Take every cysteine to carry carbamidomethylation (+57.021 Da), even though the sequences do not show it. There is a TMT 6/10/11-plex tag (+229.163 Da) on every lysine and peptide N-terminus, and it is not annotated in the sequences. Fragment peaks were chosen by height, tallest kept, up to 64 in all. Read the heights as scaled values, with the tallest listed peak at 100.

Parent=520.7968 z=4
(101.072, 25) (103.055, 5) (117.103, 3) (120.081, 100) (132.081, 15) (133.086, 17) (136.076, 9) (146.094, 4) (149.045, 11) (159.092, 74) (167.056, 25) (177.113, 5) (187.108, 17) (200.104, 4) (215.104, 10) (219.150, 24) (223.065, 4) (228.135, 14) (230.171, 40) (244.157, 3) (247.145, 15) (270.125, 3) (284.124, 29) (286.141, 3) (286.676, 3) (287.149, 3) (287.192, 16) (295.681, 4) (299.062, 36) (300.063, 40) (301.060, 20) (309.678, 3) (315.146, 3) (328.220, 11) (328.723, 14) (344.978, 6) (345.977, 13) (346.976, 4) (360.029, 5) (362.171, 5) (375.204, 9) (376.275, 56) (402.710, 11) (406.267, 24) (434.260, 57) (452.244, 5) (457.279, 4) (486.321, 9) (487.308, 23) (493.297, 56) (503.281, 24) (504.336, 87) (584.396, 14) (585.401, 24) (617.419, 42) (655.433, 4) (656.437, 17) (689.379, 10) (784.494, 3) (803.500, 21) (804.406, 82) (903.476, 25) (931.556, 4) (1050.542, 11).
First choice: GFSPADVFVQWLQK
Match confidence: 99%
Molecular formula: C94[13C]8H152N20[15N]2O24
Calculated mass: 2079.1559 Da
Share of listed intensity explained: 73%
Bonds covered: 11 of 13
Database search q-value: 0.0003
Labelled peaks: {"376.275": "y1", "504.336": "y2", "617.419": "y3", "803.500": "y4", "931.556": "y5", "287.192": "b1", "434.260": "b2", "689.379": "b5", "804.406": "b6", "903.476": "b7", "1050.542": "b8", "486.321": "y2-H2O", "487.308": "y2-NH3", "244.157": "y2-NH3^2", "503.281": "b3-H2O", "406.267": "a2", "493.297": "a3", "187.108": "int(DV-CO)", "215.104": "int(DV)", "219.150": "int(VF-CO)", "228.135": "int(VQ)", "247.145": "int(VF)", "284.124": "int(PAD)", "286.141": "int(ADV)", "287.149": "int(QW-CO)", "315.146": "int(QW)", "362.171": "int(DVF)", "375.204": "int(FVQ)", "101.072": "imm(Q)", "120.081": "imm(F)", "159.092": "imm(W)", "230.171": "intact tag"}

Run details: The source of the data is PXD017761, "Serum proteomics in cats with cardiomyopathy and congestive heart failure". This one is from Felis catus. The study looks for serum protein biomarkers of feline primary cardiomyopathy with congestive heart failure. Serum from cats with cardiomyopathy and congestive heart failure, cats with asymptomatic cardiomyopathy and healthy cats was compared by TMT-based quantitative proteomics. Each run is a TMT sixplex pool of five samples plus a pooled internal standard. Conditions of this sample: material: serum. Digested with trypsin. MS/MS acquired on Q Exactive.